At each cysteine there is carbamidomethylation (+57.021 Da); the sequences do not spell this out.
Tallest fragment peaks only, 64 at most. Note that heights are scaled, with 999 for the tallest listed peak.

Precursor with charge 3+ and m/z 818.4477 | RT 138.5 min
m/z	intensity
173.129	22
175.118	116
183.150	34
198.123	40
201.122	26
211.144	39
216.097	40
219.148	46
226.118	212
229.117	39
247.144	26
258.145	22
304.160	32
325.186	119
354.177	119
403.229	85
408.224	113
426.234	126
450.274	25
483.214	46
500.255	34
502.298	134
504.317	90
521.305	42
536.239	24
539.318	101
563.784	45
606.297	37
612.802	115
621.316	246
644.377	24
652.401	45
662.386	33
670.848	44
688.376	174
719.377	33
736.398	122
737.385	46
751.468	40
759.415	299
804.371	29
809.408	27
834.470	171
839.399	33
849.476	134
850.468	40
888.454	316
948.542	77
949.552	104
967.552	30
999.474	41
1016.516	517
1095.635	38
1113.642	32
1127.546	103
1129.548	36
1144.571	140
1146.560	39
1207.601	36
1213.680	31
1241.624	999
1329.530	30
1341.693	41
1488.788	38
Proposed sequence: GGTPINTIIVFVPQQEAWVVER, very high
PTMs: none | Calculated mass: 2452.3114 Da | Mass error: +4.0 ppm | Matched intensity: 80% | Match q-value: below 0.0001 | Protein match: Uncharacterized protein C16G5.07c,Stomatin-like protein 2, mitochondrial (MEDL_5440, A0A8S3Q175) | Location: 29-50 | Protein's organism: Mytilus edulis | Stretches of unproven order: G1-T3, P4-I5, N6-I8, I9-F11
Annotated peaks:
173.129	22	unknown
175.118	116	y1+
183.150	34	internal PI-CO
198.123	40	internal PQ-CO
201.122	26	internal VE-CO
211.144	39	internal PI
216.097	40	b3+
219.148	46	internal VF-CO
226.118	212	internal PQ
229.117	39	internal VE
247.144	26	internal VF
258.145	22	unknown
304.160	32	y2+
325.186	119	internal PIN
354.177	119	internal PQQ
403.229	85	y3+
408.224	113	b5-H2O+
426.234	126	b5+
450.274	25	unknown
483.214	46	unknown
500.255	34	unknown
502.298	134	y4+
504.317	90	unknown
521.305	42	unknown
536.239	24	unknown
539.318	101	internal PINTI
563.784	45	y9-H2O++
606.297	37	unknown
612.802	115	y10-NH3++
621.316	246	y10++
644.377	24	unknown
652.401	45	internal PINTII
662.386	33	unknown
670.848	44	y11++
688.376	174	y5+
719.377	33	unknown
736.398	122	b8-H2O+
737.385	46	b8-NH3+
751.468	40	unknown
759.415	299	y6+
804.371	29	unknown
809.408	27	unknown
834.470	171	unknown
839.399	33	unknown
849.476	134	b9-H2O+
850.468	40	y14++
888.454	316	y7+
948.542	77	b10-H2O+
949.552	104	unknown
967.552	30	unknown
999.474	41	unknown
1016.516	517	y8+
1095.635	38	unknown
1113.642	32	unknown
1127.546	103	y9-NH3+
1129.548	36	unknown
1144.571	140	y9+
1146.560	39	unknown
1207.601	36	unknown
1213.680	31	unknown
1241.624	999	y10+
1329.530	30	unknown
1341.693	41	unknown
1488.788	38	unknown

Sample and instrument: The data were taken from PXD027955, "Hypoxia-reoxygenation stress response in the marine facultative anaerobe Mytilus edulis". Sampled organism(s): Mytilus edulis. The study tests how isolated mitochondria of the blue mussel respond to acute hypoxia-reoxygenation stress (10 min anoxia then 15 min reoxygenation) compared with normoxic controls. Enriched mitochondrial phosphoproteins were analysed by label-free LC-MS/MS in five biological replicates per condition. Sample details: material: digestive gland mitochondria; extract: phosphoprotein enrichment; treatment: normoxic control. Proteolysis: trypsin. The instrument used was Q Exactive.